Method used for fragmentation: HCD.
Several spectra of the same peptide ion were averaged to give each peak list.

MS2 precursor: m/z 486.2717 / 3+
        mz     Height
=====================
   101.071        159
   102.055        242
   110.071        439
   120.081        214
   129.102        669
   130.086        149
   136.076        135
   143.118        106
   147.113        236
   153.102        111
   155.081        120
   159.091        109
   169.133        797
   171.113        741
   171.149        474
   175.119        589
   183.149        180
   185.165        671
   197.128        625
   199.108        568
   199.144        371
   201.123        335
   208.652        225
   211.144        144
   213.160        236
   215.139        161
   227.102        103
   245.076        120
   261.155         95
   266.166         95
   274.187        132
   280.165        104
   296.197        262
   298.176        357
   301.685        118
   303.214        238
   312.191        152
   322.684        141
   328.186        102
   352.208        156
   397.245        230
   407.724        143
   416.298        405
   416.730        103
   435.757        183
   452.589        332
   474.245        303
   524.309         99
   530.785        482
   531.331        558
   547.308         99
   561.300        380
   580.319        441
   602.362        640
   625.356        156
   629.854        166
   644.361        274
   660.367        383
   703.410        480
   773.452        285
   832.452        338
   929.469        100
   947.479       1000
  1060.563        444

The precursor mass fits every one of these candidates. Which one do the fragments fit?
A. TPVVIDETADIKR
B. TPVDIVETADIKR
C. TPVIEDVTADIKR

Best fit: A
Matched b and y ions: 21 for A, 17 for B and 14 for C.

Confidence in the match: 0.99
Annotation:
| m/z | ion |
|---|---|
| 175.119 | y1 |
| 303.214 | y2 |
| 416.298 | y3 |
| 208.652 | y3 2+ |
| 266.166 | y4 2+ |
| 602.362 | y5 |
| 301.685 | y5 2+ |
| 703.410 | y6 |
| 352.208 | y6 2+ |
| 832.452 | y7 |
| 416.730 | y7 2+ |
| 947.479 | y8 |
| 474.245 | y8 2+ |
| 1060.563 | y9 |
| 530.785 | y9 2+ |
| 580.319 | y10 2+ |
| 629.854 | y11 2+ |
| 452.589 | y12 3+ |
| 199.108 | b2 |
| 298.176 | b3 |
| 397.245 | b4 |
| 625.356 | b6 |
| 407.724 | y7-H2O 2+ |
| 929.469 | y8-H2O |
| 280.165 | b3-H2O |
| 171.113 | a2 |
| 169.133 | int(PV-CO) |
| 171.149 | int(VV-CO) |
| 185.165 | int(VI-CO) |
| 197.128 | int(PV) |
| 199.144 | int(VV) |
| 213.160 | int(VI) |
| 245.076 | int(DE) |
| 296.197 | int(PVV) |
| 328.186 | int(VID) |
| 524.309 | int(PVVID) |
| 102.055 | Imm-E |